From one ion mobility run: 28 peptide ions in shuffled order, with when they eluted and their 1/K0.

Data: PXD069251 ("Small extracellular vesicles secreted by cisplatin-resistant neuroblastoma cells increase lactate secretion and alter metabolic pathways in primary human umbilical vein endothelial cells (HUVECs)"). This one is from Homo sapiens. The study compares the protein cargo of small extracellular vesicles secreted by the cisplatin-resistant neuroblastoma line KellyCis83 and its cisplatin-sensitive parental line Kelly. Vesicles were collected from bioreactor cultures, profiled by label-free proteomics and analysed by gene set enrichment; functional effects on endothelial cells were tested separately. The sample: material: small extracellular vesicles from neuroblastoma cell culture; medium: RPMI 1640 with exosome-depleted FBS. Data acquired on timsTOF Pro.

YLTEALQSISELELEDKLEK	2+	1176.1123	47.4	1.381
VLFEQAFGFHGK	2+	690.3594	34.7	0.991
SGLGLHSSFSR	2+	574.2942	18.0	0.891
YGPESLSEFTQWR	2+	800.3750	41.9	1.010
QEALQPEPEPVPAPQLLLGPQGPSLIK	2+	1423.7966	51.3	1.371
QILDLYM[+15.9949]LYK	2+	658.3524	43.3	0.966
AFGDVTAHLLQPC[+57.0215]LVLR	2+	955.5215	46.5	1.213
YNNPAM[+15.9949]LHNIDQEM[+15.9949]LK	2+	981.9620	22.4	1.132
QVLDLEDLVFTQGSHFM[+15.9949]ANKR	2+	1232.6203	43.3	1.366
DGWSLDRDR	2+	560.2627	18.4	0.866
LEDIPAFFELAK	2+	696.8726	54.5	0.968
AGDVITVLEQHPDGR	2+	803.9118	29.3	1.066
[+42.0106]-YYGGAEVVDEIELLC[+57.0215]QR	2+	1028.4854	57.4	1.156
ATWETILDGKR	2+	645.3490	30.4	0.961
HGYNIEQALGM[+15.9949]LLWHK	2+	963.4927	48.3	1.209
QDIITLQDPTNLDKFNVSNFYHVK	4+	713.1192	45.0	0.955
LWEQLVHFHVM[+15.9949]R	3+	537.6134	34.3	0.800
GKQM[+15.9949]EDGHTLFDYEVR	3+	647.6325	23.7	0.853
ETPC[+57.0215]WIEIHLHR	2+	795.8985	29.8	1.045
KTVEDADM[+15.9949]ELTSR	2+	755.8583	14.6	0.994
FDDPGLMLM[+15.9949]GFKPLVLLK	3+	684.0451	54.9	0.989
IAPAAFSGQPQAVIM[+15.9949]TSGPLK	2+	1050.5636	37.1	1.203
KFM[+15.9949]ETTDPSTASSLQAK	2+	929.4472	16.4	1.114
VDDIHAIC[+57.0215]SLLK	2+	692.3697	36.9	1.026
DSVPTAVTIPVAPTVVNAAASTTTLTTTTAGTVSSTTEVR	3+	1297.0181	52.4	1.358
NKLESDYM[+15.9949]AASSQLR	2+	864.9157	21.3	1.059
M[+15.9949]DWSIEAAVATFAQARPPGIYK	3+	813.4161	53.8	1.063
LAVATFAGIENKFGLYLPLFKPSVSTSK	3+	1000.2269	55.3	1.167